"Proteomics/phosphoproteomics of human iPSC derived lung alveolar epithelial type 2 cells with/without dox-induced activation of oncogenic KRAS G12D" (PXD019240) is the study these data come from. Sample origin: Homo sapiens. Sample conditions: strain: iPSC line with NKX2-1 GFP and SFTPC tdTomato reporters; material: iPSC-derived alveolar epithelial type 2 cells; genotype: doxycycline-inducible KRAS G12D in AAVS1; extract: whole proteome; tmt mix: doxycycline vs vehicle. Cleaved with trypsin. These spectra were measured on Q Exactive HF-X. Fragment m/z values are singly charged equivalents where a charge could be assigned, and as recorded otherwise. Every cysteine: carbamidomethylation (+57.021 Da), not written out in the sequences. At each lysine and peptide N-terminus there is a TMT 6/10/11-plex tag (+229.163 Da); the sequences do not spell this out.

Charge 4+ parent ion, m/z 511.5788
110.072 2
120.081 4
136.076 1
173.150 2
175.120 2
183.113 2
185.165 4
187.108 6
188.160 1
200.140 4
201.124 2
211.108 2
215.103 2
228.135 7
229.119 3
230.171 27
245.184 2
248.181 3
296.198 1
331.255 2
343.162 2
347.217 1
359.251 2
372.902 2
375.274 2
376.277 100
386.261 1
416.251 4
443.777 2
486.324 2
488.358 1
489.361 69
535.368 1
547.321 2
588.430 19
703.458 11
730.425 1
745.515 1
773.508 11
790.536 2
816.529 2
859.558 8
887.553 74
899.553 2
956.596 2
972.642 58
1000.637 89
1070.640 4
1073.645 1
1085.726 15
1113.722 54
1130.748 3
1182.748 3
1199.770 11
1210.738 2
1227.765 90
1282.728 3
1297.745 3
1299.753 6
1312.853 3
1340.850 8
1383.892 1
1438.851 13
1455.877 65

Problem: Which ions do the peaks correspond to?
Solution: 376.277 y1 +K, 489.361 y2 +I, 245.184 y2(2+), 588.430 y3 +V, 703.458 y4 +D, 416.251 b1 +W, 773.508 b2 +K, 887.553 b3 +N, 1000.637 b4 +L, 1113.722 b5 +L, 1227.765 b6 +N, 1340.850 b7 +L, 1455.877 b8 +D, 359.251 y1-17, 1210.738 b6-17, 1438.851 b8-17, 745.515 a2, 859.558 a3, 972.642 a4, 1085.726 a5, 1199.770 a6, 1312.853 a7, 187.108 int DV-28, 200.140 int NL-28, 201.124 int LD-28, 215.103 int DV, 228.135 int NL, 229.119 int LD, 343.162 int NLD, 230.171 intact tag

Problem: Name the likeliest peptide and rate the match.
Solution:
#1 WKNLLNLDVIK [99%]

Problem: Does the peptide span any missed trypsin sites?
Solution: 1, namely after K2.

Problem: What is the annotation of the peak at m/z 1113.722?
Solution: m/z 1113.722 is labelled b5, which refers to the first 5 residues (WKNLL), charge 1+.